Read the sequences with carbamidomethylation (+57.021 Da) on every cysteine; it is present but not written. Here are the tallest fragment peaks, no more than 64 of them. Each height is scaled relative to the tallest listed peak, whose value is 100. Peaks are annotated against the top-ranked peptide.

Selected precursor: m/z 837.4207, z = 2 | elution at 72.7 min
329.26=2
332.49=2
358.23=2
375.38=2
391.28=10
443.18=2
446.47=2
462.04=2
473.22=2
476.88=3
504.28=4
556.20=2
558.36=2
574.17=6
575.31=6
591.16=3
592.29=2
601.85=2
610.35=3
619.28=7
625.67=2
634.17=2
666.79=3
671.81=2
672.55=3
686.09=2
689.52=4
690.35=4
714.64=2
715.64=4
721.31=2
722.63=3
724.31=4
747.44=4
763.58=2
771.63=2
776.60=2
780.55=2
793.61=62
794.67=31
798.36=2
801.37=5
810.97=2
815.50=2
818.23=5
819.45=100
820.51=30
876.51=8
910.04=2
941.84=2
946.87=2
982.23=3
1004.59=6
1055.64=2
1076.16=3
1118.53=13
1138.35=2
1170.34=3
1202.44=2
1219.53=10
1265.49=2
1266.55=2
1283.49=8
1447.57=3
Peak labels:
391.28 → y3
504.28 → y4
619.28 → y5
747.44 → y6
876.51 → y7
1004.59 → y8
1118.53 → y9
1219.53 → y10
610.35 → y10^2
666.79 → y11^2
1447.57 → y12
724.31 → y12^2
556.20 → b5
798.36 → b7
1055.64 → b9
1283.49 → b11
1202.44 → y10-17
Hits:
1. IIDLTNQEQDLSER | confident, 99%
Modified residues: none | Explained intensity: 22% | Bonds covered: 10 of 13

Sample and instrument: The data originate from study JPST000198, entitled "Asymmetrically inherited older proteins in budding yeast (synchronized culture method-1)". The sample comes from Saccharomyces cerevisiae. Recorded for this sample: material: mother cells; treatment: alpha-factor synchronization; time: one cell cycle after G1 release; fraction: fraction 1. The protease here was trypsin. Instrument used: LTQ Orbitrap. Fragments were measured at unit resolution, so match them within 0.5 m/z.